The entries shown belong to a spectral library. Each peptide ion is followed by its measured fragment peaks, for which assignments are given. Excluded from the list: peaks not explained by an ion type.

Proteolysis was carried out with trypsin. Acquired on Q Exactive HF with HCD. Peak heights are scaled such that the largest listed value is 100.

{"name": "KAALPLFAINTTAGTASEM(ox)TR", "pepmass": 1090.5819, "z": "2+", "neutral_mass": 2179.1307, "moz": [172.1448, 175.1194, 182.1292, 183.1133, 183.1496, 200.1398, 211.1445, 253.1663, 254.1503, 256.1659, 271.1768, 282.1816, 356.2660, 358.2128, 366.2504, 367.2343, 384.2610, 423.2022, 429.2501, 453.3181, 481.3135, 542.3341, 566.4027, 594.3976, 639.2769, 710.3138, 713.4712, 741.4658, 804.3845, 812.5033, 868.3829, 875.4212, 898.9460, 899.4478, 925.5870, 939.4199, 976.4694, 1040.4679, 1058.5739, 1077.5173, 1082.0665, 1141.5156, 1191.5608, 1255.5591, 1304.6447, 1368.6429, 1375.6820, 1439.6807, 1522.7509, 1586.7495, 1732.8892, 1796.8872], "i": [7, 16, 8, 5, 13, 8, 22, 11, 6, 7, 14, 5, 49, 20, 12, 7, 100, 5, 27, 5, 7, 15, 8, 16, 5, 5, 6, 18, 7, 17, 12, 5, 5, 6, 11, 8, 6, 9, 30, 6, 6, 8, 16, 20, 10, 11, 13, 13, 8, 7, 26, 23], "assignment": ["a2", "y1", "b2-H2O", "b2-NH3", "int(LP-CO)", "b2", "int(LP)", "b3-H2O", "b3-NH3", "int(AAL)", "b3", "int(ALP)", "a4", "int(PLF)", "b4-H2O", "b4-NH3", "b4", "y3", "int(PLFA)", "a5", "b5", "int(PLFAI)", "a6", "b6", "y5", "y6", "a7", "b7", "y8-CH4SO", "b8", "y8", "y9-CH4SO", "y17²⁺", "y17²⁺ 13C", "b9", "y9", "y10-CH4SO", "y10", "precursor-CH4SO²⁺", "y11-CH4SO", "precursor-NH3²⁺", "y11", "y12-CH4SO", "y12", "y13-CH4SO", "y13", "y14-CH4SO", "y14", "y15-CH4SO", "y15", "y17-CH4SO", "y17"]}
Assignment confidence: near certain